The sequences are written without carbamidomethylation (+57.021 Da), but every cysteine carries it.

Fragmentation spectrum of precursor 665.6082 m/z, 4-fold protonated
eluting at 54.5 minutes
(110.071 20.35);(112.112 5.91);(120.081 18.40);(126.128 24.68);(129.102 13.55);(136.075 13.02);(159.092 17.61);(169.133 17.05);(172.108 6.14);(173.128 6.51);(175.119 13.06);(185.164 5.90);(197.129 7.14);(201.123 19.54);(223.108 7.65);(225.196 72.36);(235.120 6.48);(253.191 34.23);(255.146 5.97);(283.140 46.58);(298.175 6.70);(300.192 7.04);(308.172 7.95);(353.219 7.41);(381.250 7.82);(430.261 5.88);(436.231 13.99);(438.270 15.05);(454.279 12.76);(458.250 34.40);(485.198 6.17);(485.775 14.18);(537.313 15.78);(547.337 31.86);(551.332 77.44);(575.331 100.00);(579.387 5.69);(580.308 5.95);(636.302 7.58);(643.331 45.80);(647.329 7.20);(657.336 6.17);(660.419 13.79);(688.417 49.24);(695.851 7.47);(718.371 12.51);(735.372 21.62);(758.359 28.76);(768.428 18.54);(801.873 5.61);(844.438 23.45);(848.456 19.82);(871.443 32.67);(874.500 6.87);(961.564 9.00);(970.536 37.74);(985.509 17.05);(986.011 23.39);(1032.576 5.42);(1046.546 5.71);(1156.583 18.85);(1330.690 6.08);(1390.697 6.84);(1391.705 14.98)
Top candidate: [+42.0106]-VLQGHIPGQPVTPHWVLDGQPWR
Confidence in the match: 90%
Other possibilities: none found
Modified residues: acetylation on the N-terminus | Calculated mass: 2658.3819 Da | Precursor mass error: +8.2 ppm | Bonds covered: 10 of 22 | From protein: Disintegrin and metalloproteinase domain-containing protein 33 (ADAM33, Q9BZ11) | Position in protein: 30-52 | Species: Homo sapiens | Stretches of unproven order: V1-I6, P7-Q9, P10-T12, W15-V16, G19-Q20, P21-W22
Labelled peaks: 110.071 imm H, 159.092 imm W, 175.119 y1, 283.140 int. PGQ, 298.175 int. PVT, 308.172 int. GHI, 436.231 y7^2+, 458.250 y3, 580.308 int. PGQPVT, 643.331 y5, 647.329 y10^2+, 657.336 y17^3+, 695.851 y11^2+, 718.371 int. PVTPHW, 758.359 y6, 844.438 y14^2+, 871.443 y7, 985.509 y17^2+, 986.011 y17^2+ isotope, 1156.583 y9, 1390.697 y11

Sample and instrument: Sample source (organism): Homo sapiens. The data were collected using HCD fragmentation.